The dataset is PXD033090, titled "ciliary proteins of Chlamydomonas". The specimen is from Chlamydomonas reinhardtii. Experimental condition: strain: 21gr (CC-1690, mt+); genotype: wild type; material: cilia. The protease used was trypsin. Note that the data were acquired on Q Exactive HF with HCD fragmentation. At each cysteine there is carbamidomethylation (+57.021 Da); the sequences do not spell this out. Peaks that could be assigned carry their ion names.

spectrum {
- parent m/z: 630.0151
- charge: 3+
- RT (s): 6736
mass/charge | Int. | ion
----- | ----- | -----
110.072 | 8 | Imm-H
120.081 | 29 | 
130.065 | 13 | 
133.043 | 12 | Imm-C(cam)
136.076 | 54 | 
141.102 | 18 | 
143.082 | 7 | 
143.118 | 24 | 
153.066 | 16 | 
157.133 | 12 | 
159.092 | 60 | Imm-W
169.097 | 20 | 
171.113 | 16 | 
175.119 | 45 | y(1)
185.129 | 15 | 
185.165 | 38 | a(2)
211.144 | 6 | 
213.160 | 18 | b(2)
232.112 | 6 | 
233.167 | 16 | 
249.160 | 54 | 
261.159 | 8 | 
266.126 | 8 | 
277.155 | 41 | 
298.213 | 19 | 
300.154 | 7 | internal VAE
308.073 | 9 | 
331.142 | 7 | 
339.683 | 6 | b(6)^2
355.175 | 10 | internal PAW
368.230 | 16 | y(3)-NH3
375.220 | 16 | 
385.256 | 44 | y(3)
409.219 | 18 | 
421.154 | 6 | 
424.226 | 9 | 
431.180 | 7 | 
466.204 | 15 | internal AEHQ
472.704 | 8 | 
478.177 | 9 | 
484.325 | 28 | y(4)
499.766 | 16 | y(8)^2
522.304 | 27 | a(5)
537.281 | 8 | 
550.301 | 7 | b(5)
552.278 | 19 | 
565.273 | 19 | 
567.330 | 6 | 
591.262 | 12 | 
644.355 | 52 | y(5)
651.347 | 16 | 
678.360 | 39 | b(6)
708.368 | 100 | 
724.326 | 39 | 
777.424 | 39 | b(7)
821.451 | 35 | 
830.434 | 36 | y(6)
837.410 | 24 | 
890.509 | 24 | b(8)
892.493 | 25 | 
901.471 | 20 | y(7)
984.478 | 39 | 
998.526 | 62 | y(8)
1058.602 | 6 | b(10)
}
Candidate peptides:
1. LVAEHQVLPAWCVPLR | 0.99
Modified residues: only the fixed ones | Formula: C87H138N24O21S | Calculated monoisotopic mass: 1887.0189 Da | Mass error: +2.4 ppm | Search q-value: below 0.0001 | Precursor neutral mass: 1887.023 Da | Order not shown by the fragments: L1-V2, A3-H5, P14-L15